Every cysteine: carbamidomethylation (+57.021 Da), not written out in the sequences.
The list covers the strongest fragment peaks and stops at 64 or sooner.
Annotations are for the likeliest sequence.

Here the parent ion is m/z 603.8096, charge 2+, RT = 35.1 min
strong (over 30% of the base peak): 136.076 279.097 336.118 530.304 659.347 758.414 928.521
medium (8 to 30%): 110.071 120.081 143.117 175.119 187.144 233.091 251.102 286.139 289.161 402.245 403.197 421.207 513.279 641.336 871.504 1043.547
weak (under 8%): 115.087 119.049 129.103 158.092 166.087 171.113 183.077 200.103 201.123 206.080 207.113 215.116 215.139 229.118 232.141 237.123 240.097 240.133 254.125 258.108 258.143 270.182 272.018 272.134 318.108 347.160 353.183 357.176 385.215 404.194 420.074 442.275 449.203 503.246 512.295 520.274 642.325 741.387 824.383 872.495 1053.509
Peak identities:
175.119 y1
232.141 y2
289.161 y3
402.245 y4
530.304 y5
659.347 y6
758.414 y7
871.504 y8
928.521 y9
1043.547 y10
279.097 b2
336.118 b3
449.203 b4
158.092 y1-17
215.116 y2-17
272.134 y3-17
385.215 y4-17
513.279 y5-17
641.336 y6-18
642.325 y6-17
741.387 y7-17
318.108 b3-18
251.102 a2
421.207 a4
143.117 internal GL-28
171.113 internal GL
201.123 internal VE-28
229.118 internal VE
240.097 internal EQ-18
258.108 internal EQ
270.182 internal GLV
286.139 internal DGL
357.176 internal VEQ
136.076 immonium Y
Proposed peptide: YDGLVEQLGGR
Assignment confidence: near certain, 99%
Could also be: none
Calculated monoisotopic mass: 1205.6041 Da
Precursor error: +0.5 ppm
Matched intensity: 81%
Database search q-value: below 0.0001
Residues whose order the peaks leave open: none

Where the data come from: Enzyme: trypsin. MS/MS on Q Exactive, fragmentation by HCD.